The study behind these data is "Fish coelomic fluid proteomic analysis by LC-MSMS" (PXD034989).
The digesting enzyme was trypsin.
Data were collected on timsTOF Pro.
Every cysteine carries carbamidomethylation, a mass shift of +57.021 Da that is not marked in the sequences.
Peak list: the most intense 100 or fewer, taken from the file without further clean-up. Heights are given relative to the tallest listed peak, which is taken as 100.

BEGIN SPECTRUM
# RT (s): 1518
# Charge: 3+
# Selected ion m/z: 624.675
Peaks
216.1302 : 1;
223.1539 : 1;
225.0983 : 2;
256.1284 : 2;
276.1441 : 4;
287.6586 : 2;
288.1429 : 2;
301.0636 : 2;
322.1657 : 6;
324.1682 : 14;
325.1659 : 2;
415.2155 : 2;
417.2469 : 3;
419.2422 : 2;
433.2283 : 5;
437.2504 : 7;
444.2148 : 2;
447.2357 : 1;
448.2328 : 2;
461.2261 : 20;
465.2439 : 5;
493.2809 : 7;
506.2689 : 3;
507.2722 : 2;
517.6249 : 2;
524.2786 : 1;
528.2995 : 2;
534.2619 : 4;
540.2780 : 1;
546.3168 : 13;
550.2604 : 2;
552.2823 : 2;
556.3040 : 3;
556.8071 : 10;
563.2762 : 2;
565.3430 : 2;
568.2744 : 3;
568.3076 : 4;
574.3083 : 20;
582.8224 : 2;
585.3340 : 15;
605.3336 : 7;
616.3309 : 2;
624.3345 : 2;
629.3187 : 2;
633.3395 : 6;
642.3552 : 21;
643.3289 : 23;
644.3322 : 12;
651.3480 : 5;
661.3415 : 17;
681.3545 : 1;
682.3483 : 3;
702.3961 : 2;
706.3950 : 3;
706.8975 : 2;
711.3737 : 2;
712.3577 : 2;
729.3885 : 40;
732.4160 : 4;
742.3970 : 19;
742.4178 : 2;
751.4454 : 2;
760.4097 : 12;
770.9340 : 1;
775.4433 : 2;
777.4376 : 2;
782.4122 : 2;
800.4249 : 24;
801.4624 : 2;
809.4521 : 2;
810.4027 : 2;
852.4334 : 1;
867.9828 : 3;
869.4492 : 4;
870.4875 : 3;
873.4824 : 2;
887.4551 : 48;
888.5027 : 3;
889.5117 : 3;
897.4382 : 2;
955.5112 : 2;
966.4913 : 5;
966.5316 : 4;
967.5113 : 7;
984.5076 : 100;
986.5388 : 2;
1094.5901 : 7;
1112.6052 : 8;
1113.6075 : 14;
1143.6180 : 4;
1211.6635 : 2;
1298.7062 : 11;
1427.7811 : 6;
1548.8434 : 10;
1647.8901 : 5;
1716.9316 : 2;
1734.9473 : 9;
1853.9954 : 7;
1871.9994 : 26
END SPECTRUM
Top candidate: HSVHISVKPSASGPAIER
P(correct): 99%
Lower-ranked matches: none close
PTMs: none; Share of listed intensity explained: 79%; Backbone bonds with an ion: 14 of 17; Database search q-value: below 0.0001; From protein: Vitellogenin (LOC100136426, A0A1S3P927); Measured neutral mass: 1871.003 Da; Residues the ladder does not order: P14-A15, I16-R18
Peaks accounted for:
* 984.5076 = y_10
* 887.4551 = y_9
* 729.3885 = y_7
* 1871.9994 = precursor
* 800.4249 = y_8
* 643.3289 = b_6-H2O
* 642.3552 = y_6
* 461.2261 = b_4
* 574.3083 = b_5
* 742.3970 = b_7-H2O
* 661.3415 = b_6
* 585.3340 = y_5
* 324.1682 = b_3
* 546.3168 = a_5
* 760.4097 = b_7
* 644.3322 = b_6-H2O+i
* 1298.7062 = y_13
* 556.8071 = y_11^2
* 1548.8434 = y_15
* 1734.9473 = y_17
* 1112.6052 = y_11
* 493.2809 = b_9^2
* 437.2504 = int(SVHI)
* 1094.5901 = y_11-H2O
* 322.1657 = b_6-H2O^2
* 966.4913 = y_10-H2O
* 433.2283 = a_4
* 568.3076 = y_5-NH3
* 869.4492 = y_9-H2O
* 1143.6180 = b_11
* 732.4160 = a_7
* 417.2469 = y_3
* 870.4875 = b_8-H2O
* 888.5027 = b_8
* 867.9828 = y_17^2
* 706.3950 = y_14^2
* 889.5117 = b_8+i
* 556.3040 = b_5-H2O
* 256.1284 = int(PSA)
* 1716.9316 = y_17-H2O
* 225.0983 = b_2
* 706.8975 = y_14^2+i
* 711.3737 = y_7-H2O
* 287.6586 = b_5^2
* 712.3577 = y_7-NH3
* 782.4122 = y_8-H2O
* 1211.6635 = y_12